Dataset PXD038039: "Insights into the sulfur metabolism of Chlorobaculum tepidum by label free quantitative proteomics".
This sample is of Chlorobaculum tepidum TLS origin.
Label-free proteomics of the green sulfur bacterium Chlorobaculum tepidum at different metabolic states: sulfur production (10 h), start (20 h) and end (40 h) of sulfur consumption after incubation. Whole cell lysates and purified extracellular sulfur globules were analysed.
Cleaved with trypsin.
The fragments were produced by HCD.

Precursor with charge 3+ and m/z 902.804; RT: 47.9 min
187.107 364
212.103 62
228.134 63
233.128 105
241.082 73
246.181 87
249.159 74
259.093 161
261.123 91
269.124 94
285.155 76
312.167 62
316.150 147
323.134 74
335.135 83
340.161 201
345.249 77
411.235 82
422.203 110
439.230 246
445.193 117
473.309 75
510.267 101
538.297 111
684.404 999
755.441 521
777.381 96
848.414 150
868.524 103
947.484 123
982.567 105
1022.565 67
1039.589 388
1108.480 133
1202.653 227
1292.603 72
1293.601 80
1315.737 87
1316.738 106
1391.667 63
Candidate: SVEEPYSTTGGLAVLYGNLAPNGAVVK
Match probability: 99%
Alternatives: none in contention
PTMs: none
Elemental formula: C121H192N30O40
Theoretical neutral mass: 2705.3912 Da
Explained intensity: 86%
Backbone bonds with an ion: 15 of 26
From protein: Dihydroxy-acid dehydratase (ilvD, Q8KER4)
Location: 367-393
Organism: Chlorobaculum tepidum
Order taken from the database: S1-V2, P5-G11, L12-A13, P21-N22, G23-A24, V26-K27
Fragment assignments:
187.107 364 b2
212.103 62 PN internal
228.134 63 NL internal
233.128 105 PY-CO internal
241.082 73 EE-H2O internal
246.181 87 y2
249.159 74 ?
259.093 161 EE internal
261.123 91 PY internal
269.124 94 PNG internal
285.155 76 GNL internal
312.167 62 ?
316.150 147 b3
323.134 74 ?
335.135 83 YGN internal
340.161 201 APNG internal
345.249 77 y3
411.235 82 ?
422.203 110 ?
439.230 246 PNGAV internal
445.193 117 b4
473.309 75 y5
510.267 101 ?
538.297 111 PNGAVV internal
684.404 999 y7
755.441 521 y8
777.381 96 ?
848.414 150 ?
868.524 103 y9
947.484 123 ?
982.567 105 y10
1022.565 67 y11-NH3
1039.589 388 y11
1108.480 133 b11
1202.653 227 y12
1292.603 72 b13
1293.601 80 b13 isotope
1315.737 87 y13
1316.738 106 y13 isotope
1391.667 63 b14